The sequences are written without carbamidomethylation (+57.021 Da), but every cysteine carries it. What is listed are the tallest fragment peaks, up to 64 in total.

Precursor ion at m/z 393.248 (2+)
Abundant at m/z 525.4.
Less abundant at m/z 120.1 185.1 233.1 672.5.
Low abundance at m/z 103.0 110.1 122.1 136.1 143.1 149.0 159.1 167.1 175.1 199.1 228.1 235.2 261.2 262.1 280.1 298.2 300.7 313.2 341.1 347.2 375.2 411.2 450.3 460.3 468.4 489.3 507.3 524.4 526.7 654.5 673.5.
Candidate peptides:
1. LFGGLLR(+10): 0.99
Modifications: a heavy SILAC label on R7 | Elemental formula: C31[13C]6H62N6[15N]4O8 | Calculated mass: 784.4835 Da | Intensity explained: 87% | Cleavages seen: 6 of 6 | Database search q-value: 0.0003 | Organism: Homo sapiens | Precursor neutral mass: 784.481 Da | Stretches of unproven order: none
Fragment ions: 525.4 [y5] | 672.5 [y6] | 120.1 [F immonium] | 233.1 [a2] | 185.1 [y1] | 468.4 [y4] | 280.1 [y2-H2O] | 507.3 [y5-H2O] | 654.5 [y6-H2O] | 167.1 [y1-H2O] | 298.2 [y2] | 347.2 [a4] | 375.2 [b4] | 673.5 [y6 isotope]

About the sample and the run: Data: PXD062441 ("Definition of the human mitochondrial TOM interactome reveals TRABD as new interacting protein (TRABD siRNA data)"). In terms of species, the sample is from Homo sapiens. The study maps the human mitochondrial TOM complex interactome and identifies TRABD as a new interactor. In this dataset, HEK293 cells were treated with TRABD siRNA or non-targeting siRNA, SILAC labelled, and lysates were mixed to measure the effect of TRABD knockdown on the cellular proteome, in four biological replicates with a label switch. Sample details: strain: HEK293 Flp-In T-REx; material: whole cell lysate; medium: SILAC DMEM high glucose with 10% dialyzed FBS; time: 72 h after siRNA transfection; silac mix: TRABD siRNA versus non-targeting siRNA. Digestion of the proteins employed trypsin. MS instrument: Orbitrap Ascend | fragmentation: HCD. Fragment tolerance: 0.5 m/z.